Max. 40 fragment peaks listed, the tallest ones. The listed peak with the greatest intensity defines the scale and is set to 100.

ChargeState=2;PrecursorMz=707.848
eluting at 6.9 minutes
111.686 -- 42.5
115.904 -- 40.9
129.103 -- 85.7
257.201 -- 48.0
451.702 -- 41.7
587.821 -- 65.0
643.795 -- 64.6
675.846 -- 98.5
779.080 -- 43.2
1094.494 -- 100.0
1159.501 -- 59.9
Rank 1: KKYAAM(+15.99)EAEMAR - tentative / KKYAAMEAEM(+15.99)AR - speculative
Positional isomers that this scan does not fully resolve.
Observed mass: 1413.681 Da
Annotation (best match):
111.686 -- 42.5 [unknown]
115.904 -- 40.9 [unknown]
129.103 -- 85.7 [unknown]
257.201 -- 48.0 [b2]
451.702 -- 41.7 [unknown]
587.821 -- 65.0 [unknown]
643.795 -- 64.6 [y11++]
675.846 -- 98.5 [prec-CH4SO++]
779.080 -- 43.2 [unknown]
1094.494 -- 100.0 [y10-CH4SO]
1159.501 -- 59.9 [unknown]

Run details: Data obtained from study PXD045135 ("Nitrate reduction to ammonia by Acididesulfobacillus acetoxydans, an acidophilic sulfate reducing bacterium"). The sample derives from Acididesulfobacillus acetoxydans. Sample details: strain: DSM 29876; material: cells; medium: anoxic basal medium with glycerol and yeast extract; time: mid-exponential phase; treatment: nitrate as electron acceptor (20 mM nitrate). Cleavage enzyme: trypsin. Note that the data were acquired on Orbitrap Exploris 480 with HCD fragmentation.